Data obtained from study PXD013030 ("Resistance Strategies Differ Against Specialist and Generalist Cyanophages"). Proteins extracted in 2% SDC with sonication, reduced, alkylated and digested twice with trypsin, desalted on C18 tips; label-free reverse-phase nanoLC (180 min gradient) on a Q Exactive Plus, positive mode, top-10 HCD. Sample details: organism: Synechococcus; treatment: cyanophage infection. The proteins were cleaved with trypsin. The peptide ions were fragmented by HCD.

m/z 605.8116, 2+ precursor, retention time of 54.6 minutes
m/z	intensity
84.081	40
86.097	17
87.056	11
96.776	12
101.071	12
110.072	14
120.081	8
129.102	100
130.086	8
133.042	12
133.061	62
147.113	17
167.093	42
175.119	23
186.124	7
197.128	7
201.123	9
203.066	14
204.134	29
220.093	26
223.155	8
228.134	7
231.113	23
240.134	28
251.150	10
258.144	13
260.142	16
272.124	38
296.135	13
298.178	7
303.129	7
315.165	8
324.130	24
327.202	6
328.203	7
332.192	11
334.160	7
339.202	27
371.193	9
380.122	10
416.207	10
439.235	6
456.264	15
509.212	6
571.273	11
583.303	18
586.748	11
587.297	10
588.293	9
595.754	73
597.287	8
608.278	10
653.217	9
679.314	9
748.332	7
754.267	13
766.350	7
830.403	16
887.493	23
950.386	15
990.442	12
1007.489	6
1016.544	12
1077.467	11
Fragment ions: 147.113 (y1 +K), 204.134 (y2 +G), 332.192 (y3 +Q), 887.493 (y9), 1016.544 (y10 +E), 324.130 (b2 +H(cam)E), 509.212 (b4 +GQ), 608.278 (b5 +V), 679.314 (b6 +A), 766.350 (b7 +S), 1007.489 (b9 +LQ), 129.102 (y1-H2O), 130.086 (y1-NH3), 186.124 (y2-H2O), 315.165 (y3-NH3), 258.144 (y5-NH3^2), 748.332 (b7-H2O), 167.093 (a1), 296.135 (a2), 84.081 (imm K-NH3), 86.097 (imm L/I), 101.071 (imm Q), 110.072 (imm H)
Best match: H(cam)EGQVASLQGK
Chance of being right: 0.55
Alternative assignments: (cam)-HEGQVASLQGK (0.30)